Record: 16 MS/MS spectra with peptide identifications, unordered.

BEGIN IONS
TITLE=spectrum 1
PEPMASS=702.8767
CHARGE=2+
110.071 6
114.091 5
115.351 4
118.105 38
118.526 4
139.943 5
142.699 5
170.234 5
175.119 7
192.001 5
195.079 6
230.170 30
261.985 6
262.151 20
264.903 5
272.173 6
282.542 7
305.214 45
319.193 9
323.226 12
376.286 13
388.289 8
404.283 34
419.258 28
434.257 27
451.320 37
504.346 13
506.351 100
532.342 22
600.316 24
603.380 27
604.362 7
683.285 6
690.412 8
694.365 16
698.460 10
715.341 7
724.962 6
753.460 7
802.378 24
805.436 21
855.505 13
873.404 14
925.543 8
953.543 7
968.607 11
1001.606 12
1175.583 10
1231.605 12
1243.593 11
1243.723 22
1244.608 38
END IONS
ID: [+304.2071]-NIASDC[+45.9877]K[+304.2071]
How sure: 90%
From protein: Nebulin (Neb, A0A571BF58)
Protein's organism: Mus musculus
Peak assignments:
ion	m/z
y1+	451.320
y2+	600.316
y3+	715.341
y4+	802.378
y5+	873.404
b1+	419.258
b2+	532.342
b3+	603.380
b4+	690.412
b5+	805.436
a2+	504.346
prec-NH3++	694.365
tag ion	305.214

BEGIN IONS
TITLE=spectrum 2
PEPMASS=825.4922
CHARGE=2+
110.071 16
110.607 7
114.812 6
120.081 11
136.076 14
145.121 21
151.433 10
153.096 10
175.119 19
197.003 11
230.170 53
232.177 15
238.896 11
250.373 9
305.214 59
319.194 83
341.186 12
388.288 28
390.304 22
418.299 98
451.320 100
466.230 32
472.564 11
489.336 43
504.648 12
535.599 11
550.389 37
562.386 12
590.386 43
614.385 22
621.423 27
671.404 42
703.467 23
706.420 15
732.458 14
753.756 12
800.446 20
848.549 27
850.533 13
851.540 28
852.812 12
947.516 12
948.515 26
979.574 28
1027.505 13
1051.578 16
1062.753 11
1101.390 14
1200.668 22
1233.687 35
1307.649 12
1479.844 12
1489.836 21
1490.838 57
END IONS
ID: (tmtpro)-LATLFEGYK(tmtpro)
How sure: 99%
Formula: C66[13C]14H126N12[15N]4O20
Calculated mass: 1648.9685 Da
Explained intensity: 42%
From protein: DALR anticodon-binding domain-containing protein 3 (Dalrd3, Q6PJN8)
Protein's organism: Mus musculus
Peak assignments:
ion	m/z
y1+	451.320
y2+	614.385
y3+	671.404
y4+	800.446
y5+	947.516
b1+	418.299
b2+	489.336
b3+	590.386
b4+	703.467
b5+	850.533
b6+	979.574
a1+	390.304
a3+	562.386
imm. F	120.081
imm. Y	136.076
tag ion	305.214

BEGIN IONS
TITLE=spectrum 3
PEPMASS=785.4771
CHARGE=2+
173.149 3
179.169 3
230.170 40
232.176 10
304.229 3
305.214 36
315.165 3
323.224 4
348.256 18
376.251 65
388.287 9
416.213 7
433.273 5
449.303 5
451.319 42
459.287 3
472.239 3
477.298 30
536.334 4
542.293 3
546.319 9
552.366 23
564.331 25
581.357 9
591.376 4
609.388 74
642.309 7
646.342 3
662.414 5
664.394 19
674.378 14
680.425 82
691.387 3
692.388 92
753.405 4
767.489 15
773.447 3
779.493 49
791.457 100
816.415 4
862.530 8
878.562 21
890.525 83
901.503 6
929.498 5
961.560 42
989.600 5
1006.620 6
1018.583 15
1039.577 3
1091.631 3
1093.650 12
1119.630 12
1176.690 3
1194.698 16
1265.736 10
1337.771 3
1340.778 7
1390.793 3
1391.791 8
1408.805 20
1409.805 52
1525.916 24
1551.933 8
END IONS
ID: (tmtpro)-ATSQVVAGTK(tmtpro)
How sure: 99%
Formula: C56[13C]14H122N14[15N]4O21
Calculated mass: 1568.9383 Da
Explained intensity: 77%
From protein: Kininogen-1 (Kng1, O08677)
Protein's organism: Mus musculus
Peak assignments:
ion	m/z
y1+	451.319
y2+	552.366
y3+	609.388
y4+	680.425
y5+	779.493
y6+	878.562
y7+	1006.620
y8+	1093.650
y9+	1194.698
b1+	376.251
b2+	477.298
b3+	564.331
b4+	692.388
b5+	791.457
b6+	890.525
b7+	961.560
b8+	1018.583
b9+	1119.630
y3-H2O+	591.376
y4-H2O+	662.414
y7-NH3+	989.600
y9-H2O+	1176.690
b2-H2O+	459.287
b3-H2O+	546.319
b4-H2O+	674.378
b5-H2O+	773.447
a1+	348.256
a2+	449.303
a3+	536.334
a4+	664.394
a6+	862.530
a9+	1091.631
internal SQV	315.165
internal TSQV	416.213
tag ion	305.214

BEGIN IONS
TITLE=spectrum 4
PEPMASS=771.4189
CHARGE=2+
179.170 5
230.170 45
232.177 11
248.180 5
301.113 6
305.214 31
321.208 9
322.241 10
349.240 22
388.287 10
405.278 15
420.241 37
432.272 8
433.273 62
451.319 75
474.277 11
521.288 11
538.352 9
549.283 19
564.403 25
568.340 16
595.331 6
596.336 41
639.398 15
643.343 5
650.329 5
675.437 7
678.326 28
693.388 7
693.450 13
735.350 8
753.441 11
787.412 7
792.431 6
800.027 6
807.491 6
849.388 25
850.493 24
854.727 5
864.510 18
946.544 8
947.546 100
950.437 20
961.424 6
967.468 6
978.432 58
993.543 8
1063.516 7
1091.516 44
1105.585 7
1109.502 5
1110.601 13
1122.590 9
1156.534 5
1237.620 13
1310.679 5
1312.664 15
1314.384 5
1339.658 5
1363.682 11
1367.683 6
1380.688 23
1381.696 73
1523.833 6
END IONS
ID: (tmtpro)-DEEGNEIK(tmtpro)
How sure: 99%
Formula: C53[13C]14H110N12[15N]4O24
Calculated mass: 1540.8230 Da
Explained intensity: 40%
From protein: RNA polymerase-associated protein LEO1 (Leo1, Q5XJE5)
Protein's organism: Mus musculus
Peak assignments:
ion	m/z
y1+	451.319
y2+	564.403
y3+	693.450
y4+	807.491
y5+	864.510
y6+	993.543
y7+	1122.590
b1+	420.241
b2+	549.283
b3+	678.326
b4+	735.350
b5+	849.388
b6+	978.432
b7+	1091.516
y3-H2O+	675.437
a2+	521.288
a3+	650.329
a6+	950.437
a7+	1063.516
internal EGN	301.113
tag ion	305.214

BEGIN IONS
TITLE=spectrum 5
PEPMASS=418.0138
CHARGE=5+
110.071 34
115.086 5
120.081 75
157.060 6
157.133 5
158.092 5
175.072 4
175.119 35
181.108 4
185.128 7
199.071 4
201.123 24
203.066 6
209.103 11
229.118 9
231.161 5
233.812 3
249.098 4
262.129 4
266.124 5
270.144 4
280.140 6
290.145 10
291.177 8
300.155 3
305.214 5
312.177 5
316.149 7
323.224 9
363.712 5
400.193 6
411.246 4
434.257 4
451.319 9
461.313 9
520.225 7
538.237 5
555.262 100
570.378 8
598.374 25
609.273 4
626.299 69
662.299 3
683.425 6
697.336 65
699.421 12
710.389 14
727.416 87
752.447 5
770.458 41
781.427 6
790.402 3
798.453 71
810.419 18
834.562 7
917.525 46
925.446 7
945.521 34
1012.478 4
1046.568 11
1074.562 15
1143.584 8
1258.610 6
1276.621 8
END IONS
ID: (tmtpro)-RHEAFESDLAAHQDR
How sure: 99%
Formula: C82[13C]7H137N27[15N]2O29
Calculated mass: 2085.0313 Da
Explained intensity: 91%
Peak assignments:
ion	m/z
y1+	175.119
y2+	290.145
y4+	555.262
y5+	626.299
y6+	697.336
y7+	810.419
y8+	925.446
y9+	1012.478
b1+	461.313
b1++	231.161
b2+	598.374
b3+	727.416
b4+	798.453
b5+	945.521
b6+	1074.562
b8+	1276.621
y1-NH3+	158.092
y3-H2O+	400.193
y4-NH3+	538.237
y5-NH3+	609.273
b2-NH3++	291.177
b3-NH3+	710.389
b4-NH3+	781.427
b7-H2O+	1143.584
b8-H2O+	1258.610
a2+	570.378
a3+	699.421
a4+	770.458
a5+	917.525
a6+	1046.568
internal LA-CO	157.133
internal SD-CO	175.072
internal AH-CO	181.108
internal LA	185.128
internal DL-CO	201.123
internal SD	203.066
internal AH	209.103
internal DL	229.118
internal HQ	266.124
internal AAH	280.140
internal DLA	300.155
internal SDL	316.149
imm. H	110.071
imm. F	120.081
tag ion	305.214

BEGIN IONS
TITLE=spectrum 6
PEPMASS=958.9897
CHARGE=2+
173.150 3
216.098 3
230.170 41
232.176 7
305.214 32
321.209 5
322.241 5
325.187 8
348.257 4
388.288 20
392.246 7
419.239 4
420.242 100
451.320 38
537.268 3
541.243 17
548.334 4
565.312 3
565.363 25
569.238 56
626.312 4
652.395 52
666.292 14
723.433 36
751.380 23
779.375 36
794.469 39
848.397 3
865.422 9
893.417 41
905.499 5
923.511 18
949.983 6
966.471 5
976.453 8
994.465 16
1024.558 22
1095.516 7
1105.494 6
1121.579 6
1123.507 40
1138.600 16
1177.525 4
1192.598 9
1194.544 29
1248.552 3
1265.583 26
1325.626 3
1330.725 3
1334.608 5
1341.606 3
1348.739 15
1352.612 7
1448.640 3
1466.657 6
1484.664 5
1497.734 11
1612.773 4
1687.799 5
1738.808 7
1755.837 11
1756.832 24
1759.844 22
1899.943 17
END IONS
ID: [+304.2071]-DC[+45.9877]PLNTEAASNK[+304.2071]
How sure: 90%
From protein: AP-1 complex subunit beta-1 (Ap1b1, O35643)
Protein's organism: Mus musculus
Peak assignments:
ion	m/z
y1+	451.320
y2+	565.363
y3+	652.395
y4+	723.433
y5+	794.469
y6+	923.511
y7+	1024.558
y8+	1138.600
y10+	1348.739
y11+	1497.734
b1+	420.242
b2+	569.238
b3+	666.292
b4+	779.375
b5+	893.417
b6+	994.465
b7+	1123.507
b8+	1194.544
b9+	1265.583
b10+	1352.612
b11+	1466.657
y2-NH3+	548.334
y6-H2O+	905.499
y8-NH3+	1121.579
y10-H2O+	1330.725
b6-H2O+	976.453
b7-H2O+	1105.494
b8-NH3+	1177.525
b9-NH3+	1248.552
b10-H2O+	1334.608
b11-H2O+	1448.640
a1+	392.246
a2+	541.243
a4+	751.380
a5+	865.422
a6+	966.471
a7+	1095.516
prec-H2O++	949.983
internal NT	216.098
internal PLN	325.187
internal PLNTEA	626.312
tag ion	305.214

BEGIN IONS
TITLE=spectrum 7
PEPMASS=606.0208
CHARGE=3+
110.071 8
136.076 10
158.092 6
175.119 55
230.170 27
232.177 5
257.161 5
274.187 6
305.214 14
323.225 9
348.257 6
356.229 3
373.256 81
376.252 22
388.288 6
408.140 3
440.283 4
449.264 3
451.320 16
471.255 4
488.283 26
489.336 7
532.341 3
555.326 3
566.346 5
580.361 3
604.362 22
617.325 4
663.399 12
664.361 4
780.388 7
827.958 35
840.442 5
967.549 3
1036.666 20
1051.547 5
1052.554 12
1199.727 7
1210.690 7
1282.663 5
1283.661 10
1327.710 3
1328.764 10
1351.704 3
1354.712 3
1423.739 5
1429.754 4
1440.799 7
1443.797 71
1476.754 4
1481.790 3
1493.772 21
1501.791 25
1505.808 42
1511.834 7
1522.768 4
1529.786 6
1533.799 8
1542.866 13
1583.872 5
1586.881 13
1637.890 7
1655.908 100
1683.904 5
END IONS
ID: (tmtpro)-ALDK(tmtpro)YEDVVR
How sure: 99%
Formula: C69[13C]14H136N16[15N]4O24
Calculated mass: 1815.0387 Da
Explained intensity: 49%
From protein: Periplakin (Ppl, Q9R269)
Protein's organism: Mus musculus
Peak assignments:
ion	m/z
y1+	175.119
y2+	274.187
y3+	373.256
y4+	488.283
y5+	617.325
y6+	780.388
y8+	1327.710
y8++	664.361
y9+	1440.799
b1+	376.252
b2+	489.336
b3+	604.362
b4+	1036.666
b5+	1199.727
b6+	1328.764
b7+	1443.797
b8+	1542.866
y1-NH3+	158.092
y2-NH3+	257.161
y3-NH3+	356.229
y4-NH3+	471.255
a1+	348.257
internal YED	408.140
internal DK(tmtpro)YE	840.442
imm. Y	136.076
tag ion	305.214

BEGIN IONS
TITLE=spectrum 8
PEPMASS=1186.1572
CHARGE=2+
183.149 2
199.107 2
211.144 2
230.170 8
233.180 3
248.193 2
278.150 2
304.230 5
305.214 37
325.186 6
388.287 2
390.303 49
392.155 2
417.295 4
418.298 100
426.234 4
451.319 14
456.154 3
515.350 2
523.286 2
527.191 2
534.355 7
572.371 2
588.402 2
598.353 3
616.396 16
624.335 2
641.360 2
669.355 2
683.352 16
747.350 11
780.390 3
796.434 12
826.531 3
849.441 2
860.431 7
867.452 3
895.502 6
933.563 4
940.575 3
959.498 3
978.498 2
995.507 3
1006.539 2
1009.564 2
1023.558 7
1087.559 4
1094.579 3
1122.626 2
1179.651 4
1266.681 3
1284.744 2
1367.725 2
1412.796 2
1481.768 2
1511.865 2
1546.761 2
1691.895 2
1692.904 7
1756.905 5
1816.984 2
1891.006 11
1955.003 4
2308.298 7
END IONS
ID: [+304.2071]-IPTPLNTSGVQVIC[+45.9877]M[+15.9949]K[+304.2071]
How sure: 90%
From protein: AP-2 complex subunit mu (Ap2m1, P84091)
Protein's organism: Mus musculus
Peak assignments:
ion	m/z
y1+	451.319
y2+	598.353
y3+	747.350
y4+	860.431
y5+	959.498
y6+	1087.559
b1+	418.298
b2+	515.350
b3+	616.396
b5+	826.531
b6+	940.575
b10+	1284.744
b11+	1412.796
b12+	1511.865
y2-CH4SO+	534.355
y3-CH4SO+	683.352
y4-CH4SO+	796.434
y5-CH4SO+	895.502
y6-CH4SO+	1023.558
y7-CH4SO+	1122.626
y8-CH4SO+	1179.651
y9-CH4SO+	1266.681
y10-CH4SO+	1367.725
y11-CH4SO+	1481.768
b14-NH3+	1756.905
a1+	390.303
a3+	588.402
internal PL-CO	183.149
internal PT	199.107
internal PL	211.144
internal PLN	325.186
internal TPLN	426.234
internal PTPLN	523.286
internal PTPLNT	624.335
tag ion	305.214

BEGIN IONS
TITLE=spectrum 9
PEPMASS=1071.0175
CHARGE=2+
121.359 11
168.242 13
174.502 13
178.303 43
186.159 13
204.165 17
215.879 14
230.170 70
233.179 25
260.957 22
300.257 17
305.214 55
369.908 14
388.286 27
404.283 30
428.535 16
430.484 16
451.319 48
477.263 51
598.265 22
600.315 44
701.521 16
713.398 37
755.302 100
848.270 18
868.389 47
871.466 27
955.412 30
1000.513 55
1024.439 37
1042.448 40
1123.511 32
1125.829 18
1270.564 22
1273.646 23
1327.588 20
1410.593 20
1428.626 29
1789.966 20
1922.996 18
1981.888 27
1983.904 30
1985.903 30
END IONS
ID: [+304.2071]-GDC[+45.9877]EISSVEGTLC[+45.9877]K[+304.2071]
How sure: 90%
From protein: CD302 antigen (Cd302, Q9DCG2)
Protein's organism: Mus musculus
Peak assignments:
ion	m/z
y1+	451.319
y2+	600.315
y3+	713.398
y5+	871.466
y6+	1000.513
y9+	1273.646
b2+	477.263
b4+	755.302
b5+	868.389
b6+	955.412
b7+	1042.448
b9+	1270.564
b10+	1327.588
b11+	1428.626
b7-H2O+	1024.439
b8-H2O+	1123.511
a3+	598.265
tag ion	305.214

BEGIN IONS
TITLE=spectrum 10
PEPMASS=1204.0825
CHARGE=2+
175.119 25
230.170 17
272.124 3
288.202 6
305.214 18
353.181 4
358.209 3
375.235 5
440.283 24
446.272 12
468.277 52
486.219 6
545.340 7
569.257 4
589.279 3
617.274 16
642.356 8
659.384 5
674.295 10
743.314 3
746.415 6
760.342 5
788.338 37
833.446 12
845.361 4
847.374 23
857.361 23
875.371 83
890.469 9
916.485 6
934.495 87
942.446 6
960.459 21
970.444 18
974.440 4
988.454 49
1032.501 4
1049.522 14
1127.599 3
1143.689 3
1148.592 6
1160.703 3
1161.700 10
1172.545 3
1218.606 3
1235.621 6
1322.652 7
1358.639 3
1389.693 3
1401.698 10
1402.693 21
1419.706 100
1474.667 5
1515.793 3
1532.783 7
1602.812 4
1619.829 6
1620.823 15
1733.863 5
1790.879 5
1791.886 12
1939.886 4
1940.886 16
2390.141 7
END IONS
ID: [+304.2071]-YC[+45.9877]GNSIPSSVDTSSNVASIR
How sure: 90%
From protein: Cubilin (Cubn, Q9JLB4)
Protein's organism: Mus musculus
Peak assignments:
ion	m/z
y1+	175.119
y2+	288.202
y3+	375.235
y4+	446.272
y5+	545.340
y6+	659.384
y7+	746.415
y8+	833.446
y9+	934.495
y10+	1049.522
y11+	1148.592
y12+	1235.621
y13+	1322.652
y14+	1419.706
y15+	1532.783
y16+	1619.829
y17+	1733.863
y18+	1790.879
y19+	1939.886
y19++	970.444
b1+	468.277
b2+	617.274
b3+	674.295
b4+	788.338
b5+	875.371
b6+	988.454
b8+	1172.545
b10+	1358.639
y3-NH3+	358.209
y6-NH3+	642.356
y9-H2O+	916.485
y10-NH3+	1032.501
y14-H2O+	1401.698
b5-H2O+	857.361
a1+	440.283
a2+	589.279
a4+	760.342
a5+	847.374
a6+	960.459
internal PSS	272.124
internal PSSVD	486.219
tag ion	305.214

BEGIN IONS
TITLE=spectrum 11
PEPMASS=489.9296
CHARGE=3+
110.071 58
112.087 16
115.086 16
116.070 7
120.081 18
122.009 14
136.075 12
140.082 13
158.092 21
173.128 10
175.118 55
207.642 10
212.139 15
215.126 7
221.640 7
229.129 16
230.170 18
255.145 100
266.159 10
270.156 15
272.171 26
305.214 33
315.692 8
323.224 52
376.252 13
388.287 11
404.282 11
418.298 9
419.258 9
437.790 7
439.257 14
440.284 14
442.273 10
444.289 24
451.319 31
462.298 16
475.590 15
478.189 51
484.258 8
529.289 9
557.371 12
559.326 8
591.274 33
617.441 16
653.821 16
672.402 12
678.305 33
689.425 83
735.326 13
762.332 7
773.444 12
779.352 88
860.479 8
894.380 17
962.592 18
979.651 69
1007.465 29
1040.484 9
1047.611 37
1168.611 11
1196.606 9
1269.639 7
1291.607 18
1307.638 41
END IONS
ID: [+304.2071]-RLDTSLGC[+45.9877]PR
How sure: 90%
From protein: Methionine-R-sulfoxide reductase B2, mitochondrial (Msrb2, Q78J03)
Protein's organism: Mus musculus
Peak assignments:
ion	m/z
y1+	175.118
y2+	272.171
y4+	478.189
y5+	591.274
y6+	678.305
y7+	779.352
y8+	894.380
y9+	1007.465
b3+	689.425
b5++	439.257
b7+	1047.611
b8+	1196.606
y1-NH3+	158.092
y2-NH3+	255.145
y7-NH3+	762.332
b2-NH3+	557.371
b3-NH3+	672.402
b4-NH3+	773.444
b5-NH3+	860.479
a8+	1168.611
prec-NH3+++	484.258
imm. R-NH3	112.087
tag ion	305.214

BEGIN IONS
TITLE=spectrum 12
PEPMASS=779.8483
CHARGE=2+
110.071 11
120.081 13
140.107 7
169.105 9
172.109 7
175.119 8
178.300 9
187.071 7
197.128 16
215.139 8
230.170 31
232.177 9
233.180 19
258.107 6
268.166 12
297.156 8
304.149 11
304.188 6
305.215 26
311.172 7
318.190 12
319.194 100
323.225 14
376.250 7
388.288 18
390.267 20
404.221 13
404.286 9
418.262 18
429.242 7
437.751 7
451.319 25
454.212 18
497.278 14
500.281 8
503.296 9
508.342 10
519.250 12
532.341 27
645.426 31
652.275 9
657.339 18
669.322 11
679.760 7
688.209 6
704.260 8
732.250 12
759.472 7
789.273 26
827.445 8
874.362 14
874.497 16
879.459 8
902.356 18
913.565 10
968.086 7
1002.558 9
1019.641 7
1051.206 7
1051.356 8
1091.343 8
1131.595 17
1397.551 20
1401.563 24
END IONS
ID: [+304.2071]-C[+45.9877]C[+45.9877]EGIC[+45.9877]GK[+304.2071]
How sure: 90%
From protein: Antileukoproteinase (Slpi, P97430)
Protein's organism: Mus musculus
Peak assignments:
ion	m/z
y1+	451.319
y2+	508.342
y3+	657.339
y5+	827.445
b1+	454.212
b3+	732.250
b4+	789.273
b5+	902.356
b6+	1051.356
a3+	704.260
a5+	874.362
tag ion	305.215

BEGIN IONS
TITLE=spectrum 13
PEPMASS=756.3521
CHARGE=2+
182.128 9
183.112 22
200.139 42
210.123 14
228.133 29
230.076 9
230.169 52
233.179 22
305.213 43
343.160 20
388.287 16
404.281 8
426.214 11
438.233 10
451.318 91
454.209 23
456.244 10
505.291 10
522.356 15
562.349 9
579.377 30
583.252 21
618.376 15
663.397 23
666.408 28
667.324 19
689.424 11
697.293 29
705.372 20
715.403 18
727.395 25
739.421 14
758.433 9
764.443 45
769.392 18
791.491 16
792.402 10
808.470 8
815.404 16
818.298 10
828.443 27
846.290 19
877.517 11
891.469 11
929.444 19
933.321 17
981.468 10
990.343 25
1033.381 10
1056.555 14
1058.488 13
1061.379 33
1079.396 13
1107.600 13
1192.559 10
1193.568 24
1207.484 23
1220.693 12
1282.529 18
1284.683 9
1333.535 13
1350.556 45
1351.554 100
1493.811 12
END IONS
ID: [+304.2071]-C[+45.9877]ENC[+45.9877]SGAK[+304.2071]
How sure: 90%
From protein: DnaJ homolog subfamily A member 4 (Dnaja4, Q9JMC3)
Protein's organism: Mus musculus
Peak assignments:
ion	m/z
y1+	451.318
y2+	522.356
y3+	579.377
y4+	666.408
y5+	815.404
y6+	929.444
y7+	1058.488
b1+	454.209
b2+	583.252
b3+	697.293
b4+	846.290
b5+	933.321
b6+	990.343
b7+	1061.379
y3-NH3+	562.349
a1+	426.214
a4+	818.298
a7+	1033.381
tag ion	305.213

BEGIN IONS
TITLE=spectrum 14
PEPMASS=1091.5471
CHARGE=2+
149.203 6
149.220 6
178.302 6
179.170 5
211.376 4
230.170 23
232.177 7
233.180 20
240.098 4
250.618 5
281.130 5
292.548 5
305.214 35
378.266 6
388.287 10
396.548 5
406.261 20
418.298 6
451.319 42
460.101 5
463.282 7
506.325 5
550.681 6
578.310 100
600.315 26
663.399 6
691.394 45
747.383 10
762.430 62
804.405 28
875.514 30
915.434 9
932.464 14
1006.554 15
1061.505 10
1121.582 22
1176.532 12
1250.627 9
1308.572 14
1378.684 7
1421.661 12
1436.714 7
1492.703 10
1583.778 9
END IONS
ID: [+304.2071]-TGDIALMDEQGFC[+45.9877]K[+304.2071]
How sure: 90%
From protein: Medium-chain acyl-CoA ligase ACSF2, mitochondrial (Acsf2, Q8VCW8)
Protein's organism: Mus musculus
Peak assignments:
ion	m/z
y1+	451.319
y2+	600.315
y3+	747.383
y4+	804.405
y5+	932.464
y6+	1061.505
y7+	1176.532
b1+	406.261
b2+	463.282
b3+	578.310
b4+	691.394
b5+	762.430
b6+	875.514
b7+	1006.554
b8+	1121.582
b9+	1250.627
b10+	1378.684
y5-NH3+	915.434
a1+	378.266
a4+	663.399
tag ion	305.214

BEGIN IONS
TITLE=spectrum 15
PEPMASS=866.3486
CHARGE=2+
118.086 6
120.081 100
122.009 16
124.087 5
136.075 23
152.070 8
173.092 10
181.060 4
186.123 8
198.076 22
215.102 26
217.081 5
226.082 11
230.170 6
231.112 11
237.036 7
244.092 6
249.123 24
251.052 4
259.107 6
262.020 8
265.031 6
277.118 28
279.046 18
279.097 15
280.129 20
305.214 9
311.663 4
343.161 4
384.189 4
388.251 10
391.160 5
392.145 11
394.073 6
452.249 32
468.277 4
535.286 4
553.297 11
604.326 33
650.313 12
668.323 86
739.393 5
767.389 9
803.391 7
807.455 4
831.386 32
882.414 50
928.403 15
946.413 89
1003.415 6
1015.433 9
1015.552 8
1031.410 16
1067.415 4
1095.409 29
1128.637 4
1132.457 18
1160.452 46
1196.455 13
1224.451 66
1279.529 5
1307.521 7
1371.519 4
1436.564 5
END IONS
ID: [+304.2071]-M[+15.9949]TDYDC[+45.9877]EFENV
How sure: 90%
From protein: Dermatopontin (Dpt, Q9QZZ6)
Protein's organism: Mus musculus
Peak assignments:
ion	m/z
y1+	118.086
b1+	452.249
b2+	553.297
b3+	668.323
b4+	831.386
b5+	946.413
b6+	1095.409
b7+	1224.451
b8+	1371.519
y2-NH3+	215.102
y3-H2O+	343.161
b2-H2O+	535.286
b3-CH4SO+	604.326
b3-H2O+	650.313
b4-CH4SO+	767.389
b5-CH4SO+	882.414
b5-H2O+	928.403
b6-CH4SO+	1031.410
b7-CH4SO+	1160.452
b8-CH4SO+	1307.521
b9-CH4SO+	1436.564
a4+	803.391
a6+	1067.415
a7+	1196.455
internal TD	217.081
internal EN-H2O	226.082
internal DC[+45.9877]-CO	237.036
internal EN	244.092
internal EF-CO	249.123
internal C[+45.9877]E-CO	251.052
internal EF-H2O	259.107
internal DC[+45.9877]	265.031
internal EF	277.118
internal C[+45.9877]E	279.046
internal DY	279.097
internal FEN	391.160
internal DC[+45.9877]E	394.073
imm. F	120.081
imm. Y	136.075
tag ion	305.214

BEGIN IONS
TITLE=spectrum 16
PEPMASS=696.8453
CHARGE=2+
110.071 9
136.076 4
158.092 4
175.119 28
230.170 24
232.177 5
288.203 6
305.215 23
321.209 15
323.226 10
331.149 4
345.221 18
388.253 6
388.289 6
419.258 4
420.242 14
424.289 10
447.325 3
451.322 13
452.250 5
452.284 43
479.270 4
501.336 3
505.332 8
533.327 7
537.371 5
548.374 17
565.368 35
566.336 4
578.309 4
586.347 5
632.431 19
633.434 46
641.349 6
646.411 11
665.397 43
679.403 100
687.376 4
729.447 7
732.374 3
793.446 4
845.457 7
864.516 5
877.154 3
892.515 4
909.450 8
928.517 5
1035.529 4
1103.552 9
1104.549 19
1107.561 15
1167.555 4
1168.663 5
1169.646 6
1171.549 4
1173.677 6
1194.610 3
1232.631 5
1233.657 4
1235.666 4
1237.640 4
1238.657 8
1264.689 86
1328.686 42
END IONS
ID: (tmtpro)-DILM(ox)YM(ox)DR
How sure: 90%
Formula: C53[13C]7H98N12[15N]2O19S2
Calculated mass: 1391.6750 Da
Explained intensity: 15%
Peak assignments:
ion	m/z
y1+	175.119
b1+	420.242
b2+	533.327
b3+	646.411
b4+	793.446
b6+	1103.552
y1-NH3+	158.092
y7-CH4SO+	909.450
b4-CH4SO+	729.447
b5-CH4SO+	892.515
a2+	505.332
imm. Y	136.076
tag ion	305.215

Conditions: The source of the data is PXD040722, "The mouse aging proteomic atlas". The biological material was derived from Mus musculus. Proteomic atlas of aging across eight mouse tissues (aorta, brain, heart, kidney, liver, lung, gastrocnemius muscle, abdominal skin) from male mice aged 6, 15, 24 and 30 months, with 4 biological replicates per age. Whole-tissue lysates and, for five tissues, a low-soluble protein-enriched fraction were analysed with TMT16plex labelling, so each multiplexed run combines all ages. Proteolysis was carried out with trypsin. Run on Orbitrap Fusion Lumos.